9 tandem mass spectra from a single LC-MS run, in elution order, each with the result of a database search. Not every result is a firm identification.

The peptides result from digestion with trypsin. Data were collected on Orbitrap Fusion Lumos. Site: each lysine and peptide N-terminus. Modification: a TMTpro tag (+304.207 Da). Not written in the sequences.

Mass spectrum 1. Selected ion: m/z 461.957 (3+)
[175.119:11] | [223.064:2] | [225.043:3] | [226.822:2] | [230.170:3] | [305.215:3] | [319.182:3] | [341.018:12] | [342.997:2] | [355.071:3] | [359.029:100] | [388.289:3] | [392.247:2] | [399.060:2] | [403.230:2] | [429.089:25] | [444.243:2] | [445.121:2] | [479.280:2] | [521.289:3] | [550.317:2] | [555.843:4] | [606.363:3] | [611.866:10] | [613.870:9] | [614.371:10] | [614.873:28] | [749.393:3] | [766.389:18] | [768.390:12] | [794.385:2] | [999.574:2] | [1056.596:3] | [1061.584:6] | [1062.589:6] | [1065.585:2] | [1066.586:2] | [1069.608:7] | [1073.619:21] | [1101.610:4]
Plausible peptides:
1. SSAQKVR	80%
Fragment annotation: 175.12: y1; 392.25: b1; 479.28: b2; 550.32: b3; 555.84: b5^2+; 305.22: cleaved tag

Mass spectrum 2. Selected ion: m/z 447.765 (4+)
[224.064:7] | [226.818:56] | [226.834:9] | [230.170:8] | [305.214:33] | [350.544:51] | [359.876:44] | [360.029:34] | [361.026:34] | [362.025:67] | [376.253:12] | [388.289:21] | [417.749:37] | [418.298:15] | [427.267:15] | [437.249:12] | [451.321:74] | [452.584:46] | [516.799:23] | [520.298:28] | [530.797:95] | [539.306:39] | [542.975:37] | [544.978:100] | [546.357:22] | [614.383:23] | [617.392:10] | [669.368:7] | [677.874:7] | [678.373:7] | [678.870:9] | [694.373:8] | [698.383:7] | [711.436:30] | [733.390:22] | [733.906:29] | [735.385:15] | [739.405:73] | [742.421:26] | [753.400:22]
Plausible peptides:
1. AYRRPEPYK	70%
Fragment annotation: 451.32: y1; 614.38: y2; 711.44: y3; 376.25: b1; 359.88: b6^3+; 669.37: b8^2+; 698.38: y8-NH3^2+; 417.75: b4-NH3^2+; 530.80: b6-NH3^2+; 539.31: int. RRPE; 305.21: cleaved tag

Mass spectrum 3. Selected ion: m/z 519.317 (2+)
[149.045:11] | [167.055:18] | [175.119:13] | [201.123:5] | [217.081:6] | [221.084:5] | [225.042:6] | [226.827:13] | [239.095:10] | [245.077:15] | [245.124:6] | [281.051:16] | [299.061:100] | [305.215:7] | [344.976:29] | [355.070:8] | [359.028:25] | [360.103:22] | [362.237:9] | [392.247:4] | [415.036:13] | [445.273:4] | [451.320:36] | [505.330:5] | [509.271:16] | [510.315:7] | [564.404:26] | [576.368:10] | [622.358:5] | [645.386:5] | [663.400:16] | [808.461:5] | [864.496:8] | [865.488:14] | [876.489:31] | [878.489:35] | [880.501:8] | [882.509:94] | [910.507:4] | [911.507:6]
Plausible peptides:
1. SLASLSR	70%
Fragment annotation: 175.12: y1; 392.25: b1; 505.33: b2; 576.37: b3; 663.40: b4; 245.12: y2-NH3; 645.39: b4-H2O; 510.32: prec-H2O^2+; 305.22: cleaved tag

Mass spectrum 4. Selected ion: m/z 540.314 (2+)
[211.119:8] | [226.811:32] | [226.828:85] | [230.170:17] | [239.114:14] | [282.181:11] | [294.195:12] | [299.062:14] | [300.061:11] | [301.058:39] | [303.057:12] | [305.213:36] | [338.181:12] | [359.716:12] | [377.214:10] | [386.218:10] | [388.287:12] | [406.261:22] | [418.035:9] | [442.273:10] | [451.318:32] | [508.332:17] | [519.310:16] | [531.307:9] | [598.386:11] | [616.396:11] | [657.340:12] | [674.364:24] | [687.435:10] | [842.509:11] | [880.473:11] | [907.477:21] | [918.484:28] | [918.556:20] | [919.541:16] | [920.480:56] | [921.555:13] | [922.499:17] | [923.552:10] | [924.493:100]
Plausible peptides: not identified

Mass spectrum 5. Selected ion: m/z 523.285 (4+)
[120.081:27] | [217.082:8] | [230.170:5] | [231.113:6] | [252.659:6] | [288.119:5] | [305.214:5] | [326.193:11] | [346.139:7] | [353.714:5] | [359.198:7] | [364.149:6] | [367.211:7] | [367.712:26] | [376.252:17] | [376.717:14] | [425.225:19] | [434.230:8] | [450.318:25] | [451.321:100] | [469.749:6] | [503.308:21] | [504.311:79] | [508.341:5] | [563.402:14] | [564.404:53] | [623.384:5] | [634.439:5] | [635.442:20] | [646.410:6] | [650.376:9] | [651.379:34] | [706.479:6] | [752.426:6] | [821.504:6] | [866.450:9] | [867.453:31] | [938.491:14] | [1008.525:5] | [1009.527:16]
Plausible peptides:
1. AQFEELSQRDMK	70%
Fragment annotation: 451.32: y1; 376.25: b1; 504.31: b2; 651.38: b3; 623.38: a3; 120.08: Imm-F; 305.21: cleaved tag

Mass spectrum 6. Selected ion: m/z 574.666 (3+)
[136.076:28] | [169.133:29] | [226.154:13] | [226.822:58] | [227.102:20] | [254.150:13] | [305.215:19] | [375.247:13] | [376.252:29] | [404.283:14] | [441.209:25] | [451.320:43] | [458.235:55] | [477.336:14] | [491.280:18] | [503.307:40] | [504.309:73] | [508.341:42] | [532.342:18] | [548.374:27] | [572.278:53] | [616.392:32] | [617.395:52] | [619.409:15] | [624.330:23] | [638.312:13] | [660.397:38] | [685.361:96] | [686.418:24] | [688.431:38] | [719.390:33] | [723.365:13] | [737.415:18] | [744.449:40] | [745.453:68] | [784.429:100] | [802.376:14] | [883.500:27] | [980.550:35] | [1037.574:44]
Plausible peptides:
1. VQERYGYAK	75%
Fragment annotation: 451.32: y1; 404.28: b1; 532.34: b2; 980.55: b5; 1037.57: b6; 136.08: Imm-Y; 305.22: cleaved tag

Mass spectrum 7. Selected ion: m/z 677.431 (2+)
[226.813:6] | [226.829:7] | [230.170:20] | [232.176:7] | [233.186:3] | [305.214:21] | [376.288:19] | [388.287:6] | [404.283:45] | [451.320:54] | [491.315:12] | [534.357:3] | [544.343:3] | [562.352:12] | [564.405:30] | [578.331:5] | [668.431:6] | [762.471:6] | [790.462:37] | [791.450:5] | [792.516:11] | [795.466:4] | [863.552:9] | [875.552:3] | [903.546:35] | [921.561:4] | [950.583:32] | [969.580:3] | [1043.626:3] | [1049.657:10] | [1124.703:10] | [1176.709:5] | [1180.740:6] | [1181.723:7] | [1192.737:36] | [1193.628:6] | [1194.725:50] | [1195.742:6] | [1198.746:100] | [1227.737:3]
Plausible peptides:
1. VSADILK	80%
Fragment annotation: 451.32: y1; 564.41: y2; 792.52: y4; 863.55: y5; 950.58: y6; 404.28: b1; 491.32: b2; 562.35: b3; 790.46: b5; 903.55: b6; 544.34: b3-H2O; 376.29: a1; 534.36: a3; 762.47: a5; 875.55: a6; 668.43: prec-H2O^2+; 305.21: cleaved tag

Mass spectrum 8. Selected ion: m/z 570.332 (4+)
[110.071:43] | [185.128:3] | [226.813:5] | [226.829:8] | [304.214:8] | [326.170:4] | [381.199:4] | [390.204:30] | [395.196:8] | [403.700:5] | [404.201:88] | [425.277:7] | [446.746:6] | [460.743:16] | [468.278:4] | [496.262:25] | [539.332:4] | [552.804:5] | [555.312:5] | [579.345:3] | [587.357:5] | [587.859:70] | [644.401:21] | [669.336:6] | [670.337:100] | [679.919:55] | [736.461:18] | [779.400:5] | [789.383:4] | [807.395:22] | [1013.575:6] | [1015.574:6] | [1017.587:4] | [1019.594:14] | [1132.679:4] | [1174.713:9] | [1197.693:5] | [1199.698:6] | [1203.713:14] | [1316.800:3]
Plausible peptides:
1. YSDHIALPVEIEKR	99%
Fragment annotation: 304.21: y2^2+; 736.46: y3; 425.28: y4^2+; 539.33: y6^2+; 1174.71: y7; 587.86: y7^2+; 644.40: y8^2+; 679.92: y9^2+; 468.28: b1; 555.31: b2; 670.34: b3; 807.40: b4; 404.20: b4^2+; 460.74: b5^2+; 496.26: b6^2+; 552.80: b7^2+; 579.35: y7-NH3^2+; 789.38: b4-H2O; 395.20: b4-H2O^2+; 779.40: a4; 185.13: int. IA; 326.17: int. PVE; 110.07: Imm-H

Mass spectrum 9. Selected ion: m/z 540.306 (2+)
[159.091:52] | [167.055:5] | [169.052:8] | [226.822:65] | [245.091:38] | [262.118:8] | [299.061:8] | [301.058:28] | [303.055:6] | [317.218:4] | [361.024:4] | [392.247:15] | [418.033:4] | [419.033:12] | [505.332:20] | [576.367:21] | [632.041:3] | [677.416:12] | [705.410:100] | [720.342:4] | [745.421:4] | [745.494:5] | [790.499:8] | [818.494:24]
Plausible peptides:
1. SIAELWG	70%
Fragment annotation: 262.12: y2; 392.25: b1; 505.33: b2; 576.37: b3; 705.41: b4; 818.49: b5; 677.42: a4; 790.50: a5; 159.09: Imm-W